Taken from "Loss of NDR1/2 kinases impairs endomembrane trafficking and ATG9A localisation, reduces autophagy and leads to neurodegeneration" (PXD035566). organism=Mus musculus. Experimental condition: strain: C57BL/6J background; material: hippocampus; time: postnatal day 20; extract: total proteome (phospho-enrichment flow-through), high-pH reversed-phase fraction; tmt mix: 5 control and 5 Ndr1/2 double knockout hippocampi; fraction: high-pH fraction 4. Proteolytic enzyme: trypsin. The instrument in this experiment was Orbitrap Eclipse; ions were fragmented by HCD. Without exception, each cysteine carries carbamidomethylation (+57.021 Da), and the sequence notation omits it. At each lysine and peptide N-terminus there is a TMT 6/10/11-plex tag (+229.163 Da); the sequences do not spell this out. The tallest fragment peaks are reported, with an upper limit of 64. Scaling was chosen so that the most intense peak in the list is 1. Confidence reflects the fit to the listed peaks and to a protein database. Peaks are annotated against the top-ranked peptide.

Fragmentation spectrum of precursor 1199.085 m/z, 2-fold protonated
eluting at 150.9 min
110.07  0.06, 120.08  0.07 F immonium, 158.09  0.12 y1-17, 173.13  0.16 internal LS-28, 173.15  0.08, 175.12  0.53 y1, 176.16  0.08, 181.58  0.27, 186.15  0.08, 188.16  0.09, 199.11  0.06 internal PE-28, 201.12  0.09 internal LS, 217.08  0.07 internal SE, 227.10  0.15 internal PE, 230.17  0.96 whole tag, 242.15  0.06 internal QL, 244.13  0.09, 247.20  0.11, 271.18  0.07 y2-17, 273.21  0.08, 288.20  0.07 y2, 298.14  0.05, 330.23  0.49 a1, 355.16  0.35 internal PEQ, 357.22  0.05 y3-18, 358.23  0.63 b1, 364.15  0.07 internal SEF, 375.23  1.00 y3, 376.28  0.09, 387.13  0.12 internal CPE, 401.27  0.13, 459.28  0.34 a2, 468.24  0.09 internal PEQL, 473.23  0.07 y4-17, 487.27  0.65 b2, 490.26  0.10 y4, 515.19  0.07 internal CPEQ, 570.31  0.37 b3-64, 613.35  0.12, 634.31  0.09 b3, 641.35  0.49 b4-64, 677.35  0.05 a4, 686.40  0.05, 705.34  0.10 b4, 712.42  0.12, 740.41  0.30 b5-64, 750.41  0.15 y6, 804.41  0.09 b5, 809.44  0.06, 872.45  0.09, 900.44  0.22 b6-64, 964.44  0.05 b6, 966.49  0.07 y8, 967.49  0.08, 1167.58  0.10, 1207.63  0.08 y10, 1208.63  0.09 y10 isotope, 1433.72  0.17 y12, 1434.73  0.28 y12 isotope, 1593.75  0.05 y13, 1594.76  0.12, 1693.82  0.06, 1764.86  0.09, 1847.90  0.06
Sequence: QEM[Oxidation]AVCPEQLSEFLDSLR - almost certain
Mods: oxidation on M3; Intensity explained: 81%; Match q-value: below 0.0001; Protein: N-terminal EF-hand calcium-binding protein 2 (Necab2, Q91ZP9); Position in protein: 293-310; Species: Mus musculus; Precursor neutral mass: 2396.155 Da; Stretches of unproven order: P7-E8, Q9-L10, S11-E12, F13-L14